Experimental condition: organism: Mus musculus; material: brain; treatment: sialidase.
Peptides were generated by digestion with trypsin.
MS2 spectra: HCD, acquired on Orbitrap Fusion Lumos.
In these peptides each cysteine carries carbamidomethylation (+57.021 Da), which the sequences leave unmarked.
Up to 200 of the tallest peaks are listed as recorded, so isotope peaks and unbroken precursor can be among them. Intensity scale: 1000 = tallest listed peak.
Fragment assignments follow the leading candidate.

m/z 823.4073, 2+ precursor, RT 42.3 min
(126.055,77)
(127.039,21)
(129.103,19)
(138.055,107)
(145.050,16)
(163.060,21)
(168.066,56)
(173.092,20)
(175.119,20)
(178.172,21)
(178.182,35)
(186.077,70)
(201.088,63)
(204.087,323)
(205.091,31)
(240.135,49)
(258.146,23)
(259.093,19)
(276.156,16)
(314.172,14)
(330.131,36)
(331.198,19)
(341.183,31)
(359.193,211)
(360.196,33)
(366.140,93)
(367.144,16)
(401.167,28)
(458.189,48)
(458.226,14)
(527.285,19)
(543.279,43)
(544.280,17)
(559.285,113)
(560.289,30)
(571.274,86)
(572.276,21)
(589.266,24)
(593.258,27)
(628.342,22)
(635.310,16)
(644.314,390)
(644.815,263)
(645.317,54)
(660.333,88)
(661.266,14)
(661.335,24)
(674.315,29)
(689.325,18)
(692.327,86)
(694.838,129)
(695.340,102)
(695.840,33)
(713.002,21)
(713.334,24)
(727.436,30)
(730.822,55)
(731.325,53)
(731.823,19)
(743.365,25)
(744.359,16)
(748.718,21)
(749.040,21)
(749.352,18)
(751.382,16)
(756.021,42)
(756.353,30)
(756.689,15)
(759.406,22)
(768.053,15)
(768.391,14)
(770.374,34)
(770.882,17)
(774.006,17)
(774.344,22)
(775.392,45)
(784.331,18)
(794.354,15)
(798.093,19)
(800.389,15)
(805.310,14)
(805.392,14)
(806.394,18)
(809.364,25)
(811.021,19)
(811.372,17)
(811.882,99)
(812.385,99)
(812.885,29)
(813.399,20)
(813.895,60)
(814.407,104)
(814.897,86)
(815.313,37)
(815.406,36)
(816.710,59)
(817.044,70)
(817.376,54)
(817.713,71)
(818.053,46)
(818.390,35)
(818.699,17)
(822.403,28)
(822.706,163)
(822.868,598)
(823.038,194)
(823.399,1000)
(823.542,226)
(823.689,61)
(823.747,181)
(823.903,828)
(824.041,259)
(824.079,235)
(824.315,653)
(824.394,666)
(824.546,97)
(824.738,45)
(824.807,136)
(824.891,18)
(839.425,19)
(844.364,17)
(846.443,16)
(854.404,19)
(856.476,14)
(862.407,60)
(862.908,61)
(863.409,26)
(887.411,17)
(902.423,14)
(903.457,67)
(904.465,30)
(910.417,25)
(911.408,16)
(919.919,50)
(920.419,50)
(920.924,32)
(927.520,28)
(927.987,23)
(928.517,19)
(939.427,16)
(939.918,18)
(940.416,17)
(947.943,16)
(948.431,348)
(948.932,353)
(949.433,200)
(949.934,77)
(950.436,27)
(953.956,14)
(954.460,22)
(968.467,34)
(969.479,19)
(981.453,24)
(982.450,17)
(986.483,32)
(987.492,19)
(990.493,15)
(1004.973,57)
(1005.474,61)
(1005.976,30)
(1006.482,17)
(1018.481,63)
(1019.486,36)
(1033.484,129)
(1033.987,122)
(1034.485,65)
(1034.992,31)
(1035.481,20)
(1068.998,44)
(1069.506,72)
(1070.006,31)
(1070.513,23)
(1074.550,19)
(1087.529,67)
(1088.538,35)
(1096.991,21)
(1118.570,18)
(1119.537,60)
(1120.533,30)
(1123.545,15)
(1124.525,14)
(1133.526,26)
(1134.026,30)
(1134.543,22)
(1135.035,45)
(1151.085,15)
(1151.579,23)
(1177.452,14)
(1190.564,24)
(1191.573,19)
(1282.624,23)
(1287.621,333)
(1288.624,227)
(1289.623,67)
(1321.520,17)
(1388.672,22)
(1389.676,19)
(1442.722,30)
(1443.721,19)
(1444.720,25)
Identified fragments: 175.119 -> y1, 559.285 -> y5, 660.333 -> y6, 759.406 -> y7, 903.457 -> y9, 1018.481 -> y10, 1119.537 -> y11, 1190.564 -> y12, 1287.621 -> y13, 644.314 -> y13^2, 1388.672 -> y14, 694.838 -> y14^2, 751.382 -> y15^2, 258.146 -> b3, 359.193 -> b4, 527.285 -> b6, 743.365 -> b8, 887.411 -> b10, 986.483 -> b11, 1087.529 -> b12, 635.310 -> y13-H2O^2, 240.135 -> b3-H2O, 341.183 -> b4-H2O, 968.467 -> b11-H2O, 331.198 -> a4, 814.407 -> precursor-H2O^2, 814.897 -> precursor-NH3^2, 360.196 -> b4 iso1, 560.289 -> y5 iso1, 644.815 -> y13^2 iso1, 645.317 -> y13^2 iso2, 661.335 -> y6 iso1, 695.340 -> y14^2 iso1, 695.840 -> y14^2 iso2, 815.406 -> precursor-NH3^2 iso1, 904.465 -> y9 iso1, 987.492 -> b11 iso1, 1019.486 -> y10 iso1, 1088.538 -> b12 iso1, 1120.533 -> y11 iso1, 1191.573 -> y12 iso1, 1288.624 -> y13 iso1, 1289.623 -> y13 iso2, 1389.676 -> y14 iso1
Shortlist:
  GSITPATDGSVTPATDR (very high, 99%)
Molecular formula: C67H112N20O28
Monoisotopic mass: 1644.7955 Da
Precursor error: +2.8 ppm
Share of listed intensity explained: 22%
Backbone bonds with an ion: 11 of 16
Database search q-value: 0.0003
Order not fixed by the main ion series: G1-S2, G9-S10, P13-D16